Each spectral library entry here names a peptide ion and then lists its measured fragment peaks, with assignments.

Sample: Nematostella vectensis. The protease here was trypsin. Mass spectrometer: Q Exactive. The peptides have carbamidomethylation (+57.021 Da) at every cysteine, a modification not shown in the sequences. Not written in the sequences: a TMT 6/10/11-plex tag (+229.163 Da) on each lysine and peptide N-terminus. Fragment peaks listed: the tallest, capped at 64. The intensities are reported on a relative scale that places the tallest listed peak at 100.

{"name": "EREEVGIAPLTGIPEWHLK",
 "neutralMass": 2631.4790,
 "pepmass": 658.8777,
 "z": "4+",
 "masses": [1113.606, 489.358, 626.416, 1481.811, 1038.589, 376.274, 159.091, 110.071, 227.102, 812.495, 1042.569, 1323.742, 1463.800, 1594.895, 1210.659, 1014.575, 929.486, 1424.789, 199.107, 1566.899, 1085.612, 183.149, 1406.778, 795.469, 369.212, 230.169, 324.144, 941.537, 413.180, 1295.746, 1437.785, 1820.987, 294.180, 211.143, 773.397, 251.149, 1309.739, 454.301, 312.190, 1002.569, 550.239, 1380.766, 912.458, 296.149, 1453.814, 522.245, 923.527, 223.154, 351.201, 143.117, 881.462, 385.186, 482.296, 272.160, 663.322, 159.077, 1396.793, 872.463, 1096.582, 745.402, 307.117, 1020.580, 535.319, 1095.593],
 "heights": [100, 76, 76, 71, 64, 57, 44, 41, 34, 30, 27, 27, 23, 21, 20, 20, 17, 17, 15, 15, 14, 13, 13, 13, 12, 10, 10, 9, 9, 9, 9, 8, 8, 8, 8, 5, 5, 5, 5, 5, 5, 5, 4, 4, 4, 4, 4, 4, 4, 4, 3, 3, 3, 3, 3, 3, 3, 3, 3, 3, 3, 3, 3, 2],
 "ion": ["b8", "y2", "y3", "b12", "y6", "y1", "immonium W", "immonium H", "int PE", "y4", "b7", "b10", "b12-H2O", "b13", "b9", "a7", "b6", "b11", "int PE-CO", "a13", "a8", "int PL-CO", "b11-H2O", "y4-NH3", "int PLTG", "tag ion", "int WH", "y5", "int PEW", "a10", "", "b15", "int PLT-H2O", "int PL", "b4", "int HL", "y9", "", "int PLT", "", "int PEWH", "", "b6-NH3", "int WH-CO", "a12", "", "y5-H2O", "int HL-CO", "", "", "", "", "int PLTGI", "int LTG", "int PEWHL", "int TG", "a11", "b5", "b8-NH3", "a4", "", "y6-H2O", "", "b8-H2O"]}
Confidence: almost certain

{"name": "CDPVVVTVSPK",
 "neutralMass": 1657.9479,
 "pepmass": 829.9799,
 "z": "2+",
 "masses": [505.226, 230.169, 473.327, 140.047, 110.071, 376.275, 560.359, 1155.733, 800.415, 176.159, 390.200, 701.347, 1533.846, 760.474, 899.482, 859.541, 1501.828, 168.065, 307.104, 188.159, 138.055, 433.242, 1187.635, 1154.730, 136.075, 362.204, 939.478, 648.672, 447.312, 673.351, 325.115, 1000.530, 248.180, 266.078, 175.118, 133.043, 296.196, 766.443, 649.005, 369.209, 1205.712, 204.086, 197.128, 659.434, 1082.594, 642.669, 164.047, 772.420, 958.611, 1100.603, 610.375, 120.081, 600.987, 557.642, 158.135, 570.379, 1304.779, 284.088, 771.388, 1641.951, 623.990, 186.076, 548.640, 600.654],
 "heights": [100, 88, 62, 35, 35, 32, 26, 20, 19, 19, 18, 17, 17, 14, 12, 11, 11, 10, 10, 10, 9, 9, 9, 8, 8, 8, 8, 8, 8, 8, 8, 8, 7, 7, 7, 7, 6, 6, 6, 6, 6, 6, 6, 6, 5, 5, 5, 5, 5, 5, 5, 5, 5, 4, 4, 4, 4, 4, 4, 4, 4, 4, 4, 4],
 "ion": ["b2", "tag ion", "y2", "", "", "y1", "y3", "", "b5", "", "b1", "b4", "", "y5", "b6", "y6", "", "", "", "", "", "", "", "y9", "", "a1", "", "", "", "a4", "", "b7", "", "", "", "immonium C(cam)", "int PVV", "", "", "", "", "", "int PV", "", "", "", "", "a5", "y7", "", "", "", "", "", "", "", "", "", "", "", "", "", "", ""]}
Confidence: almost certain

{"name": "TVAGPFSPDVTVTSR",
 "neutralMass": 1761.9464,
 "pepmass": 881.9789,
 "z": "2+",
 "masses": [230.169, 331.216, 662.381, 430.285, 1605.817, 501.321, 1262.633, 1333.669, 140.047, 558.343, 175.118, 889.495, 1205.612, 1432.738, 1604.823, 176.159, 1101.573, 872.971, 859.964, 874.461, 376.274, 402.290, 473.327, 802.462, 1533.784, 303.222, 961.495, 355.193, 110.071, 188.159, 307.103, 213.086, 325.115, 168.065, 412.275, 287.190, 266.078, 1587.798, 138.054, 395.191, 346.171, 136.075, 774.468, 248.180, 445.252, 563.312, 369.208, 329.238, 312.153, 861.499, 1200.643, 363.197, 164.046, 1244.616, 313.206, 284.088, 586.411, 1108.561, 112.087, 262.149, 1301.684, 284.160, 289.094, 158.092],
 "heights": [100, 77, 74, 68, 67, 56, 56, 55, 53, 43, 41, 38, 34, 32, 30, 29, 28, 27, 27, 22, 21, 21, 17, 17, 17, 17, 15, 15, 15, 14, 14, 14, 13, 12, 12, 12, 11, 11, 10, 10, 9, 9, 9, 9, 8, 8, 8, 8, 8, 7, 7, 7, 7, 7, 7, 7, 6, 6, 6, 6, 6, 6, 6, 6],
 "ion": ["tag ion", "b1", "y6", "b2", "", "b3", "y12", "y13", "", "b4", "y1", "b7", "y11", "y14", "", "", "b9", "precursor-H2O^2", "", "y8", "", "a2", "a3", "b6", "", "a1", "y9", "", "", "", "", "int PD", "", "", "b2-H2O", "", "", "", "", "", "y3-NH3", "", "a6", "", "", "y5", "", "", "int PDV", "a7", "b10", "y3", "", "y12-H2O", "", "", "", "y10", "immonium R-NH3", "y2", "b11", "", "", "y1-NH3"]}
Confidence: almost certain

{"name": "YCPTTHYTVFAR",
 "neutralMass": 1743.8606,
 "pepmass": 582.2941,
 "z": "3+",
 "masses": [110.071, 756.401, 553.262, 593.338, 834.399, 175.118, 852.409, 893.460, 230.169, 751.362, 393.232, 136.075, 733.351, 824.414, 525.268, 492.291, 120.081, 751.390, 410.259, 133.043, 116.016, 301.128, 808.380, 1162.741, 273.134, 158.092, 1235.568, 536.305, 989.468, 229.129, 723.367, 994.508, 961.473, 376.274, 1192.607, 248.180, 171.112, 971.458, 705.357, 211.118, 181.097, 201.123, 346.175, 1039.591, 707.334, 483.312, 738.390, 462.254, 239.113, 219.112, 365.237, 112.087, 199.107, 277.135, 925.453, 167.092, 875.450, 402.176, 549.313, 246.155, 173.128, 247.107, 552.261, 116.070],
 "heights": [100, 37, 32, 28, 21, 19, 18, 15, 13, 13, 11, 9, 9, 8, 8, 8, 7, 7, 7, 7, 6, 6, 6, 6, 6, 5, 5, 5, 5, 5, 5, 5, 5, 4, 4, 4, 4, 4, 4, 4, 4, 4, 3, 3, 3, 3, 3, 3, 3, 3, 3, 3, 2, 2, 2, 2, 2, 2, 2, 2, 2, 2, 2, 2],
 "ion": ["immonium H", "y6", "b2", "y5", "b5-H2O", "y1", "b5", "y7", "tag ion", "b4", "b1", "immonium Y", "b4-H2O", "a5", "a2", "y4", "immonium F", "", "", "immonium C(cam)", "", "int HY", "", "", "int HY-CO", "y1-NH3", "b8-H2O", "", "b6", "y2-NH3", "a4", "y8", "a6", "", "y10", "", "int PT-CO", "b6-H2O", "", "int TH-CO", "int PT-H2O", "int TV", "", "", "", "", "y6-H2O", "", "int TH", "int FA", "a1", "immonium R-NH3", "int PT", "", "", "", "y7-H2O", "int THY", "", "y2", "int TV-CO", "", "", ""]}
Confidence: almost certain